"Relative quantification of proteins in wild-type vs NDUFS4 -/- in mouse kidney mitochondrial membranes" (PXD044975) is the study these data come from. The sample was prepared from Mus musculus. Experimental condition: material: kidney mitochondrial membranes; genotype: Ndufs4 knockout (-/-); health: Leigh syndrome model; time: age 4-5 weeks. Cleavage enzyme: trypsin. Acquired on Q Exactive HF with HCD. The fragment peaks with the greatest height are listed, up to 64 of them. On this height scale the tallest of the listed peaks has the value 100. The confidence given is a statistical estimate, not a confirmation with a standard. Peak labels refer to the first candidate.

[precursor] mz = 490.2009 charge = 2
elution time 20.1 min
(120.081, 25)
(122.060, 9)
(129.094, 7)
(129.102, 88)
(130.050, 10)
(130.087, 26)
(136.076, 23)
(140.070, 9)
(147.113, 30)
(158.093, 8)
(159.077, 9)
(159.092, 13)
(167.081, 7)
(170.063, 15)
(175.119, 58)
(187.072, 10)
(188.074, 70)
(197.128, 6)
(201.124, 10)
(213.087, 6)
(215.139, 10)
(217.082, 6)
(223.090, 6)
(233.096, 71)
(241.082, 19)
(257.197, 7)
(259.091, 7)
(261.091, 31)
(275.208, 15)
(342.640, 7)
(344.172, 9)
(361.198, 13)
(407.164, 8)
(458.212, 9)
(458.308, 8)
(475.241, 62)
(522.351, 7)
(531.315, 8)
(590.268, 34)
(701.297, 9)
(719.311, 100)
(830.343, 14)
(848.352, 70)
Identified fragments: 175.12 [y1], 361.20 [y2], 475.24 [y3], 590.27 [y4], 719.31 [y5], 848.35 [y6], 261.09 [b2], 158.09 [y1-NH3], 344.17 [y2-NH3], 458.21 [y3-NH3], 701.30 [y5-H2O], 830.34 [y6-H2O], 233.10 [a2], 241.08 [internal EE-H2O], 259.09 [internal EE], 159.09 [W immonium]
Leading candidate: MEEDNWR (prob. 99%)
Modifications: none
Formula: C40H58N12O15S
Monoisotopic mass: 978.3865 Da
Precursor error: +0.7 ppm
Intensity explained: 54%
Bonds covered: 6 of 6
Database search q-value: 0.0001
Neutral mass: 978.387 Da
Peptide ends: one end was not made by the enzyme